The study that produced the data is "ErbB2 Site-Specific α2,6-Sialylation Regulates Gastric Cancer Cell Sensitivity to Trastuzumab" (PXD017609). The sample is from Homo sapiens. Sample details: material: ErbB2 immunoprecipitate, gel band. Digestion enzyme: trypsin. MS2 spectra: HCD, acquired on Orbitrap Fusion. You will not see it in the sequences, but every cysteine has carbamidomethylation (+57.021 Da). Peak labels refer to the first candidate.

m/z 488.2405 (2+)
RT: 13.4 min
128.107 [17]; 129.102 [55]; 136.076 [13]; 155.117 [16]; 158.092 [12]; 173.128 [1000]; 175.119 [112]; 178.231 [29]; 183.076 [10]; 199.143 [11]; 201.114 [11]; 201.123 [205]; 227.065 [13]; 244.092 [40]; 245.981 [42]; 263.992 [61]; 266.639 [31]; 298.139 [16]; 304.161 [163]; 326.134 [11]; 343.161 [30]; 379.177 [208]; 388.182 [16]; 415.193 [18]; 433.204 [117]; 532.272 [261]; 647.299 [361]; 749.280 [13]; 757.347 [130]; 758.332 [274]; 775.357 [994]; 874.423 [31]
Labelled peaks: 158.092 = y1-NH3, 173.128 = a2, 175.119 = y1, 201.123 = b2, 244.092 = int QD, 266.639 = y4++, 304.161 = y2, 343.161 = int VQD, 379.177 = y6-H2O++, 388.182 = y6++, 415.193 = y3-H2O, 433.204 = y3, 532.272 = y4, 647.299 = y5, 757.347 = y6-H2O, 758.332 = y6-NH3, 775.357 = y6, 874.423 = y7
Best match: TVQDVEER
Estimated probability: 99%
Other possibilities: n/a
Molecular formula: C39H66N12O17 | Theoretical neutral mass: 974.4669 Da | Precursor mass error: -0.5 ppm | Matched intensity: 93% | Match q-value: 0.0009 | Source protein: Son of sevenless homolog 2 (SOS2, Q07890) | Protein positions: 66-73 | Species: Homo sapiens | Residues whose order the peaks leave open: none